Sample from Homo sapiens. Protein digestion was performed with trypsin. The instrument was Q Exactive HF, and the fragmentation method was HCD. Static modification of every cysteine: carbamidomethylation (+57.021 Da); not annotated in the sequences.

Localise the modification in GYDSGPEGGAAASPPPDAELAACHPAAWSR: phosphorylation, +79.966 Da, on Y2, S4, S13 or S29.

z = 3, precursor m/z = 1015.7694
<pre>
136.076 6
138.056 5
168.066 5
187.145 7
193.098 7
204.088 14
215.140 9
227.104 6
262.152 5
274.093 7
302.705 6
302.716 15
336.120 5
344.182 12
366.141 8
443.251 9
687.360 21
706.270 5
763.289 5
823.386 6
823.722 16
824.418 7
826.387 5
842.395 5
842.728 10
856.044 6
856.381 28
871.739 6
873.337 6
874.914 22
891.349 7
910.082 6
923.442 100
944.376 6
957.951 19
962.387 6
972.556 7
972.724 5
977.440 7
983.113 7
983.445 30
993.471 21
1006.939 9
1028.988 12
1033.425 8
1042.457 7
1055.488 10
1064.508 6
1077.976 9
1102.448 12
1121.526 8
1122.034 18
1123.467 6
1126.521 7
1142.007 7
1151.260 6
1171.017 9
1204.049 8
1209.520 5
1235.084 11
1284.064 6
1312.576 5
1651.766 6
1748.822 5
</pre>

Take y18 2+ at 1006.939, b12 at 1033.425 and y20 2+ at 1077.976: this evidence fits S13 and not S4. On the basis of y18 2+ at 1006.939, b12 at 1033.425 and y20 2+ at 1077.976, the site that fits is S13, not Y2. The modification must be on S13, not on S29, to fit y6 at 687.360, y16 2+ at 874.914 and y17 2+ at 923.442. The modified residue is S13: GYDSGPEGGAAAS[+79.9663]PPPDAELAACHPAAWSR.

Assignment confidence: almost certain
Identified fragments: y2 +SR 262.152 | y6 687.360 | y6 2+ 344.182 | y7 +H 824.418 | y9 +AC 1055.488 | y10 +A 1126.521 | y15 1651.766 | y15 2+ 826.387 | y16 +P 1748.822 | y16 2+ 874.914 | y17 2+ +P 923.442 | y18 2+ +S[+79.9663] 1006.939 | y19 2+ +A 1042.457 | y20 2+ +A 1077.976 | y22 2+ +GA 1142.007 | b3 +GYD 336.120 | b7 706.270 | b8 +G 763.289 | b10 +GA 891.349 | b11 +A 962.387 | b12 +A 1033.425 | y18-H3PO4 2+ 957.951 | y19-H3PO4 2+ 993.471 | y20-H3PO4 2+ 1028.988 | y21-H3PO4 2+ 1064.508 | y23-H3PO4 2+ 1121.526 | b10-H2O 873.337 | b11-H2O 944.376 | b13-H3PO4 1102.448 | a2 193.098 | precursor-H3PO4 3+ 983.113 | int. PE 227.104 | imm. Y 136.076 | y23-H3PO4 2+ isotope 1122.034